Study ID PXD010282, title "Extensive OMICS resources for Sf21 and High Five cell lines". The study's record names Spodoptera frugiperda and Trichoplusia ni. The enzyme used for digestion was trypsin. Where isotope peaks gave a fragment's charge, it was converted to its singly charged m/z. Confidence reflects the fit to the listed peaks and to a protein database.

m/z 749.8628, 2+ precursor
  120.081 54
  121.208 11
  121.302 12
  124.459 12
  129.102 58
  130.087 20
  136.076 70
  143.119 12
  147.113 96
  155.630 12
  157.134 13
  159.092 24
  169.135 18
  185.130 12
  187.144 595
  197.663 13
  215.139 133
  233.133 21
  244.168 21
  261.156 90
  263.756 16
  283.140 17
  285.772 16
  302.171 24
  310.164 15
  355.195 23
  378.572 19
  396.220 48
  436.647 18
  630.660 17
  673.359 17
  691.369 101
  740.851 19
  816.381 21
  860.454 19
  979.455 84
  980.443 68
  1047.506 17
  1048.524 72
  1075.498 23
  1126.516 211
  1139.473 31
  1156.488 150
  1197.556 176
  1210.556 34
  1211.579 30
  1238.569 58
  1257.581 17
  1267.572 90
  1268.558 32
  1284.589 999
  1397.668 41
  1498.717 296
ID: TISAFYEQLYNK + a sodium ion in place of a proton (+21.982 Da) (site open) - highly likely
Observed mass: 1497.711 Da
Fragment ions: 147.11 y1 +K | 261.16 y2 +N | 816.38 y6 | 979.46 y7 +Y | 1126.52 y8 +F | 1197.56 y9 +A | 1284.59 y10 +S | 1397.67 y11 +I | 215.14 b2 +TI | 302.17 b3 +S | 1075.50 b9 | 1238.57 b10 +Y | 129.10 y1-H2O | 130.09 y1-NH3 | 1267.57 y10-NH3 | 355.20 b4-H2O | 187.14 a2 | 1047.51 a9 | 740.85 p-H2O++ | 1498.72 p | 120.08 immonium F | 136.08 immonium Y